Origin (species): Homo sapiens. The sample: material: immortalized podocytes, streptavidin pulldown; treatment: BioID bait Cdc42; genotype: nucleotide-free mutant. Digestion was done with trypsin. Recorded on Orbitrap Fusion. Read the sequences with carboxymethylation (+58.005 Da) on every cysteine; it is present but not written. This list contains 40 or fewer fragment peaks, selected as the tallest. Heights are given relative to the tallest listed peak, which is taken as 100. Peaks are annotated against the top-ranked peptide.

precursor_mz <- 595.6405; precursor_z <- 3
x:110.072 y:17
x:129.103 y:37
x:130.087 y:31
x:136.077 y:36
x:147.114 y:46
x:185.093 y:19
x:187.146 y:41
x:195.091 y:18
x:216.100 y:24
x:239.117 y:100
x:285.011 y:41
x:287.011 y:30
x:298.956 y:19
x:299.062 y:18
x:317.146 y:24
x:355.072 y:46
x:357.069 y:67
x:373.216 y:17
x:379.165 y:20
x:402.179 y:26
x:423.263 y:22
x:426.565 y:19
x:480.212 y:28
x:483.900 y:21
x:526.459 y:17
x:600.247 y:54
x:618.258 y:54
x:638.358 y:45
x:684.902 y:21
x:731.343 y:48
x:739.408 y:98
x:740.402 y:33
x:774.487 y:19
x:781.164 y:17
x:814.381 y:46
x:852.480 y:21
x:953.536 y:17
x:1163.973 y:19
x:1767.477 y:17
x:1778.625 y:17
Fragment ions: y(1) (147.114), y(3) (423.263), y(5) (638.358), y(6) (739.408), y(7) (852.480), y(8) (953.536), b(2) (239.117), b(3) (402.179), b(5) (618.258), b(6) (731.343), y(1)-H2O (129.103), y(1)-NH3 (130.087), b(5)-H2O (600.247), b(7)-H2O (814.381), internal SQ (216.100), internal TSQ (317.146), internal SQY (379.165), internal TSQY (480.212), immonium H (110.072), immonium Y (136.077)
Call: THYSELTTLTSQYIK
Confidence: 99%
Alternative assignments: none
Elemental formula: C80H125N19O27
Calculated mass: 1783.8992 Da
Matched intensity: 61%
Backbone bonds with an ion: 10 of 14
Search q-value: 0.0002
Source protein: Plectin (PLEC, Q15149)
Position in protein: 1458-1472
Organism: Homo sapiens